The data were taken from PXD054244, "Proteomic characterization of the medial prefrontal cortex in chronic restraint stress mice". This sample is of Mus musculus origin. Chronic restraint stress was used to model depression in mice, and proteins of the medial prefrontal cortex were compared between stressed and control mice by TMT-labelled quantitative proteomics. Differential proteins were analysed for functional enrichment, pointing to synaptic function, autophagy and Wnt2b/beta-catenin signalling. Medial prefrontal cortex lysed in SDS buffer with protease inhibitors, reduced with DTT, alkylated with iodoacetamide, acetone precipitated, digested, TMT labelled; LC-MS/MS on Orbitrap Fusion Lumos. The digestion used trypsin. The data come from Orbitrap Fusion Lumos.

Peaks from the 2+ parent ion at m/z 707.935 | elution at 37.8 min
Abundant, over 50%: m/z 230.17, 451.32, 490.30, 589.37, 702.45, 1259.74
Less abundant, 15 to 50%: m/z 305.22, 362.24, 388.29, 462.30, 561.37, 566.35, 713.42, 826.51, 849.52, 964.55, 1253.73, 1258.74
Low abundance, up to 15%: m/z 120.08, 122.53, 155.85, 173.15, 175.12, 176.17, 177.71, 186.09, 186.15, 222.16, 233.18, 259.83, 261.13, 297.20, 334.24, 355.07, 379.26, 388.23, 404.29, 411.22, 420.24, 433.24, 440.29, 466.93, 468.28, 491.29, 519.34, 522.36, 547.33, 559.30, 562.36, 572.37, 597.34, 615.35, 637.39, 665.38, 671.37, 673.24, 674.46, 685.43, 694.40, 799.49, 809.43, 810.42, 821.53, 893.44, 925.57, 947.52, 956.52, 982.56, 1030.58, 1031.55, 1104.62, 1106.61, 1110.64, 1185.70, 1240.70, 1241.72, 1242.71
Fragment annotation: 451.32: y1 +K[+304.2071] | 566.35: y2 +D | 713.42: y3 +F | 826.51: y4 +L | 925.57: y5 +V | 362.24: b1 +[+304.2071]-G | 490.30: b2 +Q | 589.37: b3 +V | 702.45: b4 +L | 849.52: b5 +F | 964.55: b6 +D | 947.52: b6-NH3 | 334.24: a1 | 462.30: a2 | 561.37: a3 | 674.46: a4 | 821.53: a5 | 120.08: Imm-F | 305.22: whole tag
Shortlist:
1. [+304.2071]-GQVLFDK[+304.2071], very high, 99%
Elemental formula: C53[13C]14H109N11[15N]4O17
Calculated monoisotopic mass: 1413.8477 Da
Matched intensity: 57%
Cleavages seen: 6 of 6
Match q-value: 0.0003
Observed mass: 1413.855 Da
Order not fixed by the main ion series: none